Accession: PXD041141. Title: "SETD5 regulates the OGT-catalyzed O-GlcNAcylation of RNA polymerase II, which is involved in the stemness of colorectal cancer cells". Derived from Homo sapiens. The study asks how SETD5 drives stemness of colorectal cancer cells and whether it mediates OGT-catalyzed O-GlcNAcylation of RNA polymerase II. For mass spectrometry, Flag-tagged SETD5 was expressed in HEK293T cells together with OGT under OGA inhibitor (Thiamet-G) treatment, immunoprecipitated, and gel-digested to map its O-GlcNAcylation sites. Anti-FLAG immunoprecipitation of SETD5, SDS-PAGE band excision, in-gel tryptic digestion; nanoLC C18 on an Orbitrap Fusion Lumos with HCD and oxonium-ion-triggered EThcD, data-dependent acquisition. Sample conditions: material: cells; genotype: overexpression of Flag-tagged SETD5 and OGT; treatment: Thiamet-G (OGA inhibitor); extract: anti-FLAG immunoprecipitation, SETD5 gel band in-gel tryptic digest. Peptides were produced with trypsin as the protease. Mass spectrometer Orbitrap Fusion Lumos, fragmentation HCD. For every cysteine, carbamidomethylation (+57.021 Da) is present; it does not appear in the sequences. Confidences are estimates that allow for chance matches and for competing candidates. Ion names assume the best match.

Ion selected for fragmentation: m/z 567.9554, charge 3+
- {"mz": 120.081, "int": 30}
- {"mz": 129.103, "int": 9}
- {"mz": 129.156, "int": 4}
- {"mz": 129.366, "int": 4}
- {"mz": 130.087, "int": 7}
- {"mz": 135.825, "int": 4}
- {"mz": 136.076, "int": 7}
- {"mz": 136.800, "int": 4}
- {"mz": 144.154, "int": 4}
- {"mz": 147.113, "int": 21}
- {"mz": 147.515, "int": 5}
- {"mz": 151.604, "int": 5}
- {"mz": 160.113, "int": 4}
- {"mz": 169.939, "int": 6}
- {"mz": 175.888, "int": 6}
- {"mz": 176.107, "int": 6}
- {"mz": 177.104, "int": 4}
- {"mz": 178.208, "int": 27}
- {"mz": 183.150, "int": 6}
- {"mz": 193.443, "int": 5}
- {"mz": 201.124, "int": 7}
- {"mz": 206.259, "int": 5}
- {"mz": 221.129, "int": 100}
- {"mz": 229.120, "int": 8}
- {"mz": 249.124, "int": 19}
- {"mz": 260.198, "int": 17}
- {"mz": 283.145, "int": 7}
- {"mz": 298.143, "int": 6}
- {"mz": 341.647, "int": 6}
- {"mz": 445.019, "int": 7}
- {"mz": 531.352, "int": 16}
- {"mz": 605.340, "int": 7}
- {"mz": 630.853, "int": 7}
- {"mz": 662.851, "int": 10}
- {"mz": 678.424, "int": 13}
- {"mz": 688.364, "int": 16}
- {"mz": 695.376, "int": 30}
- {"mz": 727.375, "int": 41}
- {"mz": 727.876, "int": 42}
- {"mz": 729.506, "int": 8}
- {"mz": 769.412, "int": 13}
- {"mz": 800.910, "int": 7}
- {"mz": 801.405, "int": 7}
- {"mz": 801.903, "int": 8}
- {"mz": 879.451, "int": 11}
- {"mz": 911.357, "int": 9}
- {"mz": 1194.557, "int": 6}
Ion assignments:
147.113,y1
260.198,y2
531.352,y5
678.424,y6
605.340,y10++
662.851,y11++
727.375,y12++
800.910,y13++
249.124,b2
911.357,b7
129.103,y1-H2O
130.087,y1-NH3
630.853,y11-CH4SO++
695.376,y12-CH4SO++
221.129,a2
201.124,int. DL-CO
229.120,int. DL
120.081,F immonium
727.876,y12++ iso1
801.405,y13++ iso1
801.903,y13++ iso2
Peptide: TFEDRM(+15.99)DLFSALIK
Conf.: very strong
Lower-ranked matches: none close
Modified residues: oxidation on M6; Share of listed intensity explained: 69%; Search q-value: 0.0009; Protein: (E3-independent) E2 ubiquitin-conjugating enzyme (UBE2O, Q9C0C9); Organism: Homo sapiens; Residues whose order the peaks leave open: R5-D7, S10-L12